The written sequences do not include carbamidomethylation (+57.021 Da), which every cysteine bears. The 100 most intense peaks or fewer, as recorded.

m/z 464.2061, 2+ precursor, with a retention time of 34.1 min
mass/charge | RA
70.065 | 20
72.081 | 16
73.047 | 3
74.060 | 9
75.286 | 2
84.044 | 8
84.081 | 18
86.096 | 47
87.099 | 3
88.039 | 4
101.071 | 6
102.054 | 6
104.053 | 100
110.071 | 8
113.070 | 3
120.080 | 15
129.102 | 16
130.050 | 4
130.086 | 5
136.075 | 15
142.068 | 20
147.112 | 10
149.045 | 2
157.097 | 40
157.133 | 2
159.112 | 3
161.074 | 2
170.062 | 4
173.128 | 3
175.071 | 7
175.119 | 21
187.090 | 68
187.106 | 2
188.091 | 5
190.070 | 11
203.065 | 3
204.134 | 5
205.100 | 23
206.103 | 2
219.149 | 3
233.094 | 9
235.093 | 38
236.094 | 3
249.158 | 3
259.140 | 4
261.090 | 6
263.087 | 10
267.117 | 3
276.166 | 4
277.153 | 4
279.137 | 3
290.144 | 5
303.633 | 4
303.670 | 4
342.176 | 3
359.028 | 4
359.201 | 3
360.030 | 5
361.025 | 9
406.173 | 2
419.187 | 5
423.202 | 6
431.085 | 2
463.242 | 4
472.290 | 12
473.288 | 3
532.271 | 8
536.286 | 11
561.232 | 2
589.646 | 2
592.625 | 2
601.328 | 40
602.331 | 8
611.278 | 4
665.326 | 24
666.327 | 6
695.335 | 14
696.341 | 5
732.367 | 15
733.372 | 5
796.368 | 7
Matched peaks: 175.119 y1; 276.166 y2; 423.202 y3; 536.286 y4; 665.326 y5; 796.368 y6; 263.087 b2; 259.140 y2-NH3; 359.201 y3-CH4SO; 406.173 y3-NH3; 472.290 y4-CH4SO; 601.328 y5-CH4SO; 732.367 y6-CH4SO; 235.093 a2; 74.060 immonium T; 84.044 immonium E-H2O; 86.096 immonium L/I; 102.054 immonium E; 104.053 immonium M; 87.099 immonium L/I iso1; 236.094 a2 iso1; 602.331 y5-CH4SO iso1; 666.327 y5 iso1; 733.372 y6-CH4SO iso1
Suggested sequence: MMEIM(ox)TR 99%
PTMs: oxidation on M5 | Calculated monoisotopic mass: 926.4024 Da | Precursor error: -5.1 ppm | Matched intensity: 46% | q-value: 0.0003

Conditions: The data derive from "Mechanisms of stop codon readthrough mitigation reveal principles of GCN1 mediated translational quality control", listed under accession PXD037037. Organisms in this study: Caenorhabditis elegans and Homo sapiens. The digest was prepared with trypsin. Which instrument and fragmentation? Q Exactive HF and HCD.